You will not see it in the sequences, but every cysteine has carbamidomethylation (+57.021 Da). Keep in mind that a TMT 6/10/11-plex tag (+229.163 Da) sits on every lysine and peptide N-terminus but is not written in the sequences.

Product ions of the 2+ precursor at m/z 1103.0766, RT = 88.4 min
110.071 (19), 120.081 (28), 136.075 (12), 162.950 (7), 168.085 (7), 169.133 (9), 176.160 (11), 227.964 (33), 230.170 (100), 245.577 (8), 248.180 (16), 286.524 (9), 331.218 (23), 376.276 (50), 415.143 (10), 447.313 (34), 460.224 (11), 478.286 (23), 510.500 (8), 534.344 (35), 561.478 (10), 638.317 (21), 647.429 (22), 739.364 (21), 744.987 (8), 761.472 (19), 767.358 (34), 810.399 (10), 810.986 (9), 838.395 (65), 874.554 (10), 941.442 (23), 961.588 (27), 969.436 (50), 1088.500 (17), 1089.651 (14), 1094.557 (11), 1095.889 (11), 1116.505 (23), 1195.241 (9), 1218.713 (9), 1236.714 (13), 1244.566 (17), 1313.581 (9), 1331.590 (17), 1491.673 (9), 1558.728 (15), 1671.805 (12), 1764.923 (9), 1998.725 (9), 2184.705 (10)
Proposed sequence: TFCEAMFQSLNLSAK
Assignment confidence: confident
Competing matches: nothing close
Modifications: only the fixed ones
Protein's organism: Drosophila melanogaster
Residues the ladder does not order: none
Labelled peaks: 120.08 = immonium F; 230.17 = cleaved tag; 331.22 = b1; 376.28 = y1; 447.31 = y2; 478.29 = b2; 534.34 = y3; 638.32 = b3; 647.43 = y4; 739.36 = a4; 761.47 = y5; 767.36 = b4; 810.40 = a5; 838.40 = b5; 874.55 = y6; 941.44 = a6; 961.59 = y7; 969.44 = b6; 1089.65 = y8; 1094.56 = precursor-NH3^2; 1116.51 = b7; 1218.71 = y9-H2O; 1236.71 = y9; 1244.57 = b8; 1313.58 = b9-H2O; 1331.59 = b9; 1558.73 = b11; 1671.81 = b12

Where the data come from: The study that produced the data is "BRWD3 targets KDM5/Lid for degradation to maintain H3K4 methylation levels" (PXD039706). The origin of the sample is Drosophila melanogaster. The sample: material: embryos; time: 18-24 h after egg laying; extract: anti-HA immunoprecipitation; mixed conditions: BRWD3-HA IP and Oregon-R control IP, 3 replicates each. The enzyme used for digestion was trypsin. Note that the data were acquired on Orbitrap Fusion with HCD fragmentation.